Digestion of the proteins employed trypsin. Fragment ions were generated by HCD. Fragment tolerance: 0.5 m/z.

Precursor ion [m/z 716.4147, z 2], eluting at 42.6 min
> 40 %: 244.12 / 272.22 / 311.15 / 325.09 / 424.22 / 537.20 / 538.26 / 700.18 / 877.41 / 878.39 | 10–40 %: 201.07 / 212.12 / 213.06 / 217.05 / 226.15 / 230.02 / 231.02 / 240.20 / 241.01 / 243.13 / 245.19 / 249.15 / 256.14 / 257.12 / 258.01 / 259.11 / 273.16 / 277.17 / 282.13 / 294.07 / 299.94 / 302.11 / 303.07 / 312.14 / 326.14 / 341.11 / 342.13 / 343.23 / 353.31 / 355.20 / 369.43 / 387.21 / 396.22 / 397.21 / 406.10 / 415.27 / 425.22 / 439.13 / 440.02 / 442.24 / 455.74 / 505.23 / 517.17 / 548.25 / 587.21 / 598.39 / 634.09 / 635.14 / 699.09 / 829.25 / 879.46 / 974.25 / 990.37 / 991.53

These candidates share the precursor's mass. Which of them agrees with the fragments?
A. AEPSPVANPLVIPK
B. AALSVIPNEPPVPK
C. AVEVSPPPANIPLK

Answer: B
Totals of matched b and y ions: 2 for A, 9 for B and 3 for C.

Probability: 0.99
Fragment matches:
m/z 244.12: y2
m/z 537.20: y5
m/z 877.41: y8
m/z 990.37: y9
m/z 256.14: b3
m/z 442.24: b5
m/z 424.22: b5-H2O
m/z 878.39: b9-NH3
m/z 325.09: b4-H2O or y3-H2O
m/z 343.23: y3 or b4
m/z 879.46: b9-NH3 M+1